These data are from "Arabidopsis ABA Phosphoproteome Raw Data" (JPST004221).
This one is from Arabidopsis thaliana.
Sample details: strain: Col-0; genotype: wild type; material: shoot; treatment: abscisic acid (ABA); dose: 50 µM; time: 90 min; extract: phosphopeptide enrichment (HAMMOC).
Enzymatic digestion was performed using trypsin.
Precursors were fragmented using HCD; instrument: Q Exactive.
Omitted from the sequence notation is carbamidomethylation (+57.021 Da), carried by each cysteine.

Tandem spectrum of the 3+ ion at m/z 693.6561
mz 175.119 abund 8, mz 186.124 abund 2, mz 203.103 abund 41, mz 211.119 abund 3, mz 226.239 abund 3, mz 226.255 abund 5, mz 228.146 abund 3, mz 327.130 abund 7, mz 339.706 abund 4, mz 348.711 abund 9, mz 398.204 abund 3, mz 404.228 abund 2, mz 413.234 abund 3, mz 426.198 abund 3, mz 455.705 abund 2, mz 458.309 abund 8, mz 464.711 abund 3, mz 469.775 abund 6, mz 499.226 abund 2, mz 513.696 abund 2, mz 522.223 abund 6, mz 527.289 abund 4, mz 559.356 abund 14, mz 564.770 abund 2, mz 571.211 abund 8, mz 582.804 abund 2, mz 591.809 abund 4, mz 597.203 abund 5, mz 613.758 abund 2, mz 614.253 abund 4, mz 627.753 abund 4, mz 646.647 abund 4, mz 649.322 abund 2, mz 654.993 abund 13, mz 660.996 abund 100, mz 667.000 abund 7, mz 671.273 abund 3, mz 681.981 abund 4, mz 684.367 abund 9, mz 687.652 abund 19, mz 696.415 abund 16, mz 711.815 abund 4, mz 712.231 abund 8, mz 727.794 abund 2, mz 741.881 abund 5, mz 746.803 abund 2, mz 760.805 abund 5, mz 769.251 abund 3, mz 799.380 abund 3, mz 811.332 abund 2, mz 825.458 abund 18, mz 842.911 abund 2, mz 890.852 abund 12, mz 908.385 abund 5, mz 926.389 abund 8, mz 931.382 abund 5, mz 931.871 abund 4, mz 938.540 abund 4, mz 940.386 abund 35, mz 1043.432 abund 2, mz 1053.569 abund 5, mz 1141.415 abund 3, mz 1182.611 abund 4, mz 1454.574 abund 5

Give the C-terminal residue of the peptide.
Arginine, written R.

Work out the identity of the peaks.
175.12: y1, 186.12: internal GK, 211.12: b2-NH3, 228.15: b2, 339.71: y6-H2O²⁺, 348.71: y6²⁺, 404.23: y7-H2O²⁺, 413.23: y7²⁺, 458.31: y4, 464.71: b9-H3PO4²⁺, 469.78: y8²⁺, 499.23: b5-H3PO4, 513.70: b9²⁺, 522.22: b10-H3PO4²⁺, 527.29: y9²⁺, 559.36: y5, 571.21: b10²⁺, 582.80: y10-H2O²⁺, 591.81: y10²⁺, 597.20: b5, 614.25: b6-H3PO4, 627.75: b11²⁺, 661.00: precursor-H3PO4³⁺, 671.27: b7-H3PO4, 684.37: y12²⁺, 687.65: precursor-H2O³⁺, 696.42: y6, 711.82: b13-H3PO4²⁺, 712.23: b6, 741.88: y13²⁺, 760.81: b13²⁺, 769.25: b7, 811.33: b14²⁺, 825.46: y7, 842.91: y15²⁺, 938.54: y8, 1043.43: b10-H3PO4, 1053.57: y9, 1141.42: b10, 1182.61: y10

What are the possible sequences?
ARS[+79.9663]SDDGKEDIEHTGILR, 90% or ARSS[+79.9663]DDGKEDIEHTGILR, 10%

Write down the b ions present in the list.
b2, b5, b6, b7, b9, b10, b11, b13 and b14.

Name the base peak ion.
Peak at m/z 660.996, assigned precursor-H3PO4³⁺: the whole peptide after loss of phosphoric acid.

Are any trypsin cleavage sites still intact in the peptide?
Missed sites: 2, after R2 and K8.